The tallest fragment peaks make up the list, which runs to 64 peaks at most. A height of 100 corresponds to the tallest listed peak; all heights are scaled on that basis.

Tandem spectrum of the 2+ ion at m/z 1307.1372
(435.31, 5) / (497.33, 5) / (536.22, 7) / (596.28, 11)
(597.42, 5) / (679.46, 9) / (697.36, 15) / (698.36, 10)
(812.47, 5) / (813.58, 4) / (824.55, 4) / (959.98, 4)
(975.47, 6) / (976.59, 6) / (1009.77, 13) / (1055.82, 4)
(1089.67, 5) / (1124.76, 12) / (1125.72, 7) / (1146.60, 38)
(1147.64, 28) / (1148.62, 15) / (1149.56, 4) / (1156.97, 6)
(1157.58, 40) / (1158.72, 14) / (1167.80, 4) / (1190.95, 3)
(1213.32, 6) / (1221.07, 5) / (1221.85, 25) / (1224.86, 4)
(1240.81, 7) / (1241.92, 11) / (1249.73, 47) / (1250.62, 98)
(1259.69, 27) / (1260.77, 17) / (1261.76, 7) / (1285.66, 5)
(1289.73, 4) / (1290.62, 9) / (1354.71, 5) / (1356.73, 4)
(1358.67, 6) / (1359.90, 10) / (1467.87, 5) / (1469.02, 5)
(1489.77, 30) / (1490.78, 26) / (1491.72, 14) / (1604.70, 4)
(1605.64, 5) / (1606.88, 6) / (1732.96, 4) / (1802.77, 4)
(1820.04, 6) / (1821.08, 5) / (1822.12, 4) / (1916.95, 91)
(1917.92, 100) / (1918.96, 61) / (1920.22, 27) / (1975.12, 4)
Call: DGKPVVTPSQDMVLGNYYLTMER
Confidence in the match: firm
Chemical formula: C114H181N29O37S2; Calculated mass: 2612.2615 Da; Precursor error: -0.6 ppm; Bond coverage: 16 of 22; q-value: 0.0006; Protein: DNA-directed RNA polymerase subunit beta' (rpoC, A0A7V9Z9X7); Residues: 484-506; Measured neutral mass: 2612.260 Da; Order not fixed by the main ion series: G2-V5, Y18-L19, M21-R23
Peak assignments: 435.31 y3; 497.33 b5; 536.22 y4; 596.28 b6; 597.42 b6 iso1; 679.46 b7-H2O; 697.36 b7; 812.47 y6; 975.47 y7; 1009.77 b10 or y17++; 1089.67 y8; 1124.76 b11; 1125.72 b11 iso1; 1146.60 y9; 1147.64 y9 iso1; 1240.81 y22-H2O++; 1249.73 y22++; 1259.69 y10; 1260.77 y10 iso1; 1354.71 b13; 1358.67 y11; 1467.87 b14; 1469.02 b14 iso1; 1489.77 y12; 1490.78 y12 iso1; 1604.70 y13; 1605.64 y13 iso1; 1732.96 y14; 1802.77 y15-NH3; 1820.04 y15; 1821.08 y15 iso1; 1916.95 y16; 1917.92 y16 iso1

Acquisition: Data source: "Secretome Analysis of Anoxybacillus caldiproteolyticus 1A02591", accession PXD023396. Sample source (organism): Thermaerobacillus caldiproteolyticus. Sample conditions: strain: 1A02591; material: culture supernatant (secretome); medium: casein medium (0.3% casein, 0.2% yeast extract, artificial seawater, pH 7.5); time: 12 h growth at 55°C; extract: TCA/acetone precipitated proteins, trypsin digest; genome: JAEILW000000000. Cleaved with trypsin. MS2 spectra: CID, acquired on LTQ Orbitrap Elite. Fragments were measured at unit resolution, so match them within 0.5 m/z.